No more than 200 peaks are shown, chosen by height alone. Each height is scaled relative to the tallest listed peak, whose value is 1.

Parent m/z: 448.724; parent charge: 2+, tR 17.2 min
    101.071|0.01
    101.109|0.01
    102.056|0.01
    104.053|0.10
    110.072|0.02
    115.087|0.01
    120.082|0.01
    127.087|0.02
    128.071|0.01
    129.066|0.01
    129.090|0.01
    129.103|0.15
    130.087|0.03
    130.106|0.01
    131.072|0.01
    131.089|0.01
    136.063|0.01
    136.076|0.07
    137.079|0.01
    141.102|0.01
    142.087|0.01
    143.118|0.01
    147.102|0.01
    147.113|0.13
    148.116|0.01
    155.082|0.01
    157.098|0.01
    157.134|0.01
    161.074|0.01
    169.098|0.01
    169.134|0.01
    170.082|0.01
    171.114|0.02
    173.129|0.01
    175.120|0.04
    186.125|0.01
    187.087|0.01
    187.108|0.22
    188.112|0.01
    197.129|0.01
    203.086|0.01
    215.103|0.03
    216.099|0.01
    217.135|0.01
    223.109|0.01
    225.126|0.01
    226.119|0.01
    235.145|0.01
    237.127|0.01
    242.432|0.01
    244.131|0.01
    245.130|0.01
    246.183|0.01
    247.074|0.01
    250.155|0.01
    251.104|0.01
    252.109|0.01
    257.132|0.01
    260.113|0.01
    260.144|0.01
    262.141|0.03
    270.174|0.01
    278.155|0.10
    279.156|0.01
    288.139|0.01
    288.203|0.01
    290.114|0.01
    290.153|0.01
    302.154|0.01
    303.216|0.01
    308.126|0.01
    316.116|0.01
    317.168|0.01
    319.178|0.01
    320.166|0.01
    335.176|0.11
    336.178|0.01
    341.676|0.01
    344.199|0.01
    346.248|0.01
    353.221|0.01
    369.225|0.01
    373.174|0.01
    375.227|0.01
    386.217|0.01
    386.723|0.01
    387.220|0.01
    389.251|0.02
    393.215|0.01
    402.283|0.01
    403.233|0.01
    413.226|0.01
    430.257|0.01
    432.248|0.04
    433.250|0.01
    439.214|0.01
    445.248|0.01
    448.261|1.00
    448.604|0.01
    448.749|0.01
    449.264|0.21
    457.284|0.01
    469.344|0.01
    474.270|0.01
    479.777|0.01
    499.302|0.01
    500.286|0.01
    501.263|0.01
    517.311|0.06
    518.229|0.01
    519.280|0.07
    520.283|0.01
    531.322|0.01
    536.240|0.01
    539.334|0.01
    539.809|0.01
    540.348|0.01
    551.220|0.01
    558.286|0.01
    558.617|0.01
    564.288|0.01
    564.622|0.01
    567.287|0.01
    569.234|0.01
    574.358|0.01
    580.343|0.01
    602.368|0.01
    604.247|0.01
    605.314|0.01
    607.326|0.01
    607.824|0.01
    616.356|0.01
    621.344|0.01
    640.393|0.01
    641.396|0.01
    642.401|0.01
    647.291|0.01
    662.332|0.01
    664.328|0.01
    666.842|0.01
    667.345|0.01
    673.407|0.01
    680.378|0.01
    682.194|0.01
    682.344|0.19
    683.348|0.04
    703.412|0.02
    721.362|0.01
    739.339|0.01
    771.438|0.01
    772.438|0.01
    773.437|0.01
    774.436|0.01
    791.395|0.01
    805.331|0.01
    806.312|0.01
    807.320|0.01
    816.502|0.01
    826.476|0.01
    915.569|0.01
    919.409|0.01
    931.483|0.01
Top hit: DVYSGLDK
Probability: 99%
Modifications: none
Matched intensity: 33%
Cleavages seen: 6 of 7
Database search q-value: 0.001
Organism: Methanococcus maripaludis
Residues the ladder does not order: D1-V2
Identified fragments: 147.11 y1 | 262.14 y2 | 375.23 y3 | 432.25 y4 | 519.28 y5 | 260.14 y5++ | 682.34 y6 | 341.68 y6++ | 215.10 b2 | 129.10 y1-H2O | 130.09 y1-NH3 | 244.13 y2-H2O | 501.26 y5-H2O | 664.33 y6-H2O | 187.11 a2 | 143.12 int. GL-CO | 171.11 int. GL | 223.11 int. YS-CO | 251.10 int. YS | 290.11 int. YSG-H2O | 308.13 int. YSG | 373.17 int. SGLD | 101.11 imm K | 136.08 imm Y | 130.11 y1-H2O isotope | 131.09 y1-NH3 isotope | 137.08 imm Y isotope | 148.12 y1 isotope | 188.11 a2 isotope | 433.25 y4 isotope | 520.28 y5 isotope | 683.35 y6 isotope

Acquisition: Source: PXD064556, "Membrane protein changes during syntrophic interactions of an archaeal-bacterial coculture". Organisms in this study: Nitratidesulfovibrio vulgaris str. Hildenborough and Methanococcus maripaludis S2. Sample conditions: material: whole cells; medium: CCMA medium, anaerobic, 37 °C; time: stationary phase. Digest: trypsin. Spectra were recorded on Orbitrap Exploris 480 using HCD fragmentation.